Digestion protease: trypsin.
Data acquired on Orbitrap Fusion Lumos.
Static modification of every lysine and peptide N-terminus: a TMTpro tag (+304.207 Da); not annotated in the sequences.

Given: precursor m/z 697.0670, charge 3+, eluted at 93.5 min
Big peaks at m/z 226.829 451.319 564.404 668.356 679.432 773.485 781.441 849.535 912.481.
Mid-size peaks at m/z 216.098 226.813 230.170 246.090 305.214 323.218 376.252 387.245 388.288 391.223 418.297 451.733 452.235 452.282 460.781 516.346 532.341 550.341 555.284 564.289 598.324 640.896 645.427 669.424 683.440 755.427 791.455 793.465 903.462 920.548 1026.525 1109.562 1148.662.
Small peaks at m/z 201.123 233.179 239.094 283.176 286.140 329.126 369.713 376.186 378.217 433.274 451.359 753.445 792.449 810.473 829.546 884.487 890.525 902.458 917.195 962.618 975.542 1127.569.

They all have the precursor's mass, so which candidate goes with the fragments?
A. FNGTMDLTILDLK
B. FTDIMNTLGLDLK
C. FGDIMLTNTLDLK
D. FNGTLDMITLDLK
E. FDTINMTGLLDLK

Result: B, FTDIMNTLGLDLK. Per candidate, the matched b and y ions number 4 for A, 12 for B, 4 for C, 4 for D and 10 for E.

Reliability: very high
Annotation: {"internal NT": 216.098, "internal MN": 246.090, "internal GLD": 286.140, "whole tag": 305.214, "y1": 451.319, "b1": 452.282, "y7++": 532.341, "y2": 564.404, "b3": 668.356, "y3": 679.432, "a4": 753.445, "b4": 781.441, "y5": 849.535, "a5": 884.487, "b5": 912.481, "y6": 962.618, "b6": 1026.525, "b7-H2O": 1109.562, "b7": 1127.569}